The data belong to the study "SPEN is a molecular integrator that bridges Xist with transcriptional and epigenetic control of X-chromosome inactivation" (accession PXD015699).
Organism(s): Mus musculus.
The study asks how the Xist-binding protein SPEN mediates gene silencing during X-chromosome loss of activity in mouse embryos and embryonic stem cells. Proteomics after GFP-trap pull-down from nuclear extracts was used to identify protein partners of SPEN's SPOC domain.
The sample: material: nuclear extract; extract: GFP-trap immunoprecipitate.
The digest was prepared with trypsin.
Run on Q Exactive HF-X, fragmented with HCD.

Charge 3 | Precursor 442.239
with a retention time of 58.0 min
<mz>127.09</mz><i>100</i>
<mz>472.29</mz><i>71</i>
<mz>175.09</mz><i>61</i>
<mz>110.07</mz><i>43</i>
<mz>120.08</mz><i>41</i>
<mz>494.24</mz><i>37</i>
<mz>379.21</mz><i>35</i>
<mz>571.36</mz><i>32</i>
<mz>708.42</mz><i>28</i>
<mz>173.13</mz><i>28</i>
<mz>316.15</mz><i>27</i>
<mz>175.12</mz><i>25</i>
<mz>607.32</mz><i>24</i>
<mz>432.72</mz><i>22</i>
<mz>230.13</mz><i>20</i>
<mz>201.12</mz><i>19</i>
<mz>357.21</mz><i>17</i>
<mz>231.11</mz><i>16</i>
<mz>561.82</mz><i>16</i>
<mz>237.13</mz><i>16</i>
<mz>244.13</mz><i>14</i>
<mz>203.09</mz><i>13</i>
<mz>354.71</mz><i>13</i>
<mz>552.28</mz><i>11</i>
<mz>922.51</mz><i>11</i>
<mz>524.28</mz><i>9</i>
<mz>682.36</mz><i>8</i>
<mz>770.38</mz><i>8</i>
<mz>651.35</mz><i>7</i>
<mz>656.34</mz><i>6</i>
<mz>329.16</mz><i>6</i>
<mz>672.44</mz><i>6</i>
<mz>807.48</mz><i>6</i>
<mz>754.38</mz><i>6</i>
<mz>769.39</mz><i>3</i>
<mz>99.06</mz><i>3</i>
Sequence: AMSLDVHVPSLR
Match probability: 0.99
Close rivals: -
PTMs: none
Formula: C57H97N17O17S
Monoisotopic mass: 1323.6969 Da
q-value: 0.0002
Protein: Regulator of telomere elongation helicase 1 (Rtel1, Q0VGM9)
Position in protein: 790-801
Observed mass: 1323.695 Da
Fragment ions:
175.12 → y1
472.29 → y4
571.36 → y5
708.42 → y6
354.71 → y6++
807.48 → y7
922.51 → y8
561.82 → y10++
203.09 → b2
175.09 → a2
316.15 → SLD internal
110.07 → immonium H